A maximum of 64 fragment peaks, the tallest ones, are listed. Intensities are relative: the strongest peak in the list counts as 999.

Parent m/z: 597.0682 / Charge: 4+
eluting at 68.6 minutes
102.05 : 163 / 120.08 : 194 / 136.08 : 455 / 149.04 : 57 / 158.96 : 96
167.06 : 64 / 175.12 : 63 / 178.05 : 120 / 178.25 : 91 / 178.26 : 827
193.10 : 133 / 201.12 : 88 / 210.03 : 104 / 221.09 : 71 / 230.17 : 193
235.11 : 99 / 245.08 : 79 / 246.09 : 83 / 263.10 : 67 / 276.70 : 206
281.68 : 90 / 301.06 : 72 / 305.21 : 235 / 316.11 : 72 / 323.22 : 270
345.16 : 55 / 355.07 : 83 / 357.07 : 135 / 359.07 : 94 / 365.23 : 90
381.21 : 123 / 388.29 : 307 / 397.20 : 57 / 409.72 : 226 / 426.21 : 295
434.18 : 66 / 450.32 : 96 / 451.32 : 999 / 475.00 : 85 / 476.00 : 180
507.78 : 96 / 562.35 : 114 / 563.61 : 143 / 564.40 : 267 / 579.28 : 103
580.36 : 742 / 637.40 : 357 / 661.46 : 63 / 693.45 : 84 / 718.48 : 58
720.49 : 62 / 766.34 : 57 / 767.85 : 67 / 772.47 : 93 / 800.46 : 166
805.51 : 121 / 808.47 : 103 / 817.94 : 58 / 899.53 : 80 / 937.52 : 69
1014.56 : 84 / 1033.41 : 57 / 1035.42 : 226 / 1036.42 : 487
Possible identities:
* K(+304.21)FGYVDFESAEDLEK(+304.21) (95%)
Molecular formula: C97[13C]14H167N19[15N]4O34
Error: +1.7 ppm
Cleavages seen: 9 of 14
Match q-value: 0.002
Organism: Mus musculus
Fragment matches: 102.05 (Imm-E), 120.08 (Imm-F), 136.08 (Imm-Y), 281.68 (y2-H2O++), 305.21 (tag ion), 316.11 (int AED), 451.32 (y1), 507.78 (b6++), 562.35 (y2-H2O), 580.36 (y2), 637.40 (b3), 693.45 (y3), 772.47 (a4), 800.46 (b4), 808.47 (y4), 899.53 (b5), 937.52 (y5), 1014.56 (b6)

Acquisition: Sample: Mus musculus. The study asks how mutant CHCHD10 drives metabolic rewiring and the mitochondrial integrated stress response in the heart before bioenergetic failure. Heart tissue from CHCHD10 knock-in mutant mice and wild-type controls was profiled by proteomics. Recorded for this sample: material: heart. Protease for the digest: trypsin. Spectra were recorded on Orbitrap Fusion Lumos using HCD fragmentation.